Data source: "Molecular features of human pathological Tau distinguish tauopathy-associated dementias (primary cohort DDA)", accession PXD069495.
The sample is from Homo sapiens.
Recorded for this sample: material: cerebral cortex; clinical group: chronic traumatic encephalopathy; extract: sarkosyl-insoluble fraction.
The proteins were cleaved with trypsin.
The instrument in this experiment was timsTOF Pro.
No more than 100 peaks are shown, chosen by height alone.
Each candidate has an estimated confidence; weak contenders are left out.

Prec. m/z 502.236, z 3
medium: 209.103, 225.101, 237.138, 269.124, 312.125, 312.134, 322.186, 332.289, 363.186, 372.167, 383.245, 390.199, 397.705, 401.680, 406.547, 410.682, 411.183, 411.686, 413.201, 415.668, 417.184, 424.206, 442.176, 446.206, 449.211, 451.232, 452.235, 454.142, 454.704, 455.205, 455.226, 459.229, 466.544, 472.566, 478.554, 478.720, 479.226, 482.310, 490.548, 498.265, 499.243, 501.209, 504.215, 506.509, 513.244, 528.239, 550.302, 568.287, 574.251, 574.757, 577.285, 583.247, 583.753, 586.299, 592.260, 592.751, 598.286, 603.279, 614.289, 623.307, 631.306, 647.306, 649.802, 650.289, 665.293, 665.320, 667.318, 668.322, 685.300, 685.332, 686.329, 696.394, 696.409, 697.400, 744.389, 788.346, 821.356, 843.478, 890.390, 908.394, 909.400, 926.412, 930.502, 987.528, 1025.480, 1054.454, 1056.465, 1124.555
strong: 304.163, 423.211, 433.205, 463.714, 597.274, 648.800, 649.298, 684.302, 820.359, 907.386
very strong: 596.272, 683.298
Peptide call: AHLEFSHSYEER (0.99)
Molecular formula: C66H93N19O22; Theoretical neutral mass: 1503.6743 Da; Backbone bonds with an ion: 10 of 11; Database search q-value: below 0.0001; Organism: Homo sapiens; Stretches of unproven order: E11-R12
Explained peaks:
  209.103 b2
  304.163 y2
  322.186 b3
  372.167 FSH internal
  401.680 y6-18^2
  410.682 y6^2
  411.183 y6^2 iso1
  411.686 y6^2 iso2
  433.205 y3
  446.206 b8-18^2
  451.232 b4
  478.554 y11^3
  501.209 EFSH internal
  583.247 y9-18^2
  583.753 y9-17^2
  592.260 y9^2
  596.272 y4
  597.274 y4 iso1
  648.800 y10^2
  649.298 y10^2 iso1
  649.802 y10^2 iso2
  665.293 y5-18
  667.318 b6-18
  668.322 b6-18 iso1
  683.298 y5
  684.302 y5 iso1
  685.300 y5 iso2
  685.332 b6
  820.359 y6
  821.356 y6 iso1
  907.386 y7
  908.394 y7 iso1
  909.400 y7 iso2
  1054.454 y8
Another precursor seems to contribute: ERHPGSFDVVHVK/3 at m/z 502.93, with b3 423.211, y4 482.310, b5 577.285, y6 696.409, y7 843.478, b8 926.412, y8 930.502, y9 987.528, b9 1025.480, b10 1124.555